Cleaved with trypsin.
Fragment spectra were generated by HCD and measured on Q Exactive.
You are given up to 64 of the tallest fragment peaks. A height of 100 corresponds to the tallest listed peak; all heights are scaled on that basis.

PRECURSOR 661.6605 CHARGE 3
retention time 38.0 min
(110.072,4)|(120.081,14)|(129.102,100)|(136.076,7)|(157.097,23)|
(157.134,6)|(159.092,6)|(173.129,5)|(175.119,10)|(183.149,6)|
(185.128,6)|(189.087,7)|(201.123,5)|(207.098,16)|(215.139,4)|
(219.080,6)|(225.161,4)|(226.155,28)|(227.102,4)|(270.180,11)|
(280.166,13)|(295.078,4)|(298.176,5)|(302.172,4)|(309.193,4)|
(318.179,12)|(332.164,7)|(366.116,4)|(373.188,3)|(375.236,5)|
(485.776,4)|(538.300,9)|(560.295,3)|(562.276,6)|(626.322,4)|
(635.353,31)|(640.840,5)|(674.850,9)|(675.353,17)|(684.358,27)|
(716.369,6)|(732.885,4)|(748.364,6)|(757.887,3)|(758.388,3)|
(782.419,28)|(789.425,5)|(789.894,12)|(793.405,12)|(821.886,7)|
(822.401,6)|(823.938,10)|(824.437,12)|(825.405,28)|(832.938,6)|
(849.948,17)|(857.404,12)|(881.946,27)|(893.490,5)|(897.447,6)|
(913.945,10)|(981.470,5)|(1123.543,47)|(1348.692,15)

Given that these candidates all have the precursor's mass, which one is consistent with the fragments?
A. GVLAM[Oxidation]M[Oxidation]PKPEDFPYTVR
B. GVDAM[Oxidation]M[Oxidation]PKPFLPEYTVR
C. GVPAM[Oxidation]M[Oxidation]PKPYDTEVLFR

Choose A, GVLAM[Oxidation]M[Oxidation]PKPEDFPYTVR.

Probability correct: 99%
Peak identities:
| m/z | ion |
|---|---|
| 175.119 | y1+ |
| 375.236 | y3+ |
| 538.300 | y4+ |
| 635.353 | y5+ |
| 318.179 | y5++ |
| 782.419 | y6+ |
| 897.447 | y7+ |
| 1123.543 | y9+ |
| 562.276 | y9++ |
| 626.322 | y10++ |
| 1348.692 | y11+ |
| 674.850 | y11++ |
| 748.364 | y12++ |
| 821.886 | y13++ |
| 857.404 | y14++ |
| 913.945 | y15++ |
| 157.097 | b2+ |
| 270.180 | b3+ |
| 716.369 | y12-CH4SO++ |
| 825.405 | y14-CH4SO++ |
| 881.946 | y15-CH4SO++ |
| 893.490 | b9-CH4SO+ |
| 129.102 | a2+ |
| 157.134 | internal LA-CO |
| 173.129 | internal TV-CO |
| 185.128 | internal LA |
| 201.123 | internal TV |
| 219.080 | internal AM[Oxidation] |
| 226.155 | internal PK |
| 227.102 | internal PE |
| 295.078 | internal M[Oxidation]M[Oxidation] |
| 332.164 | internal LAM[Oxidation] |
| 366.116 | internal AM[Oxidation]M[Oxidation] |
| 373.188 | internal M[Oxidation]PK |
| 120.081 | Imm-F |
| 136.076 | Imm-Y |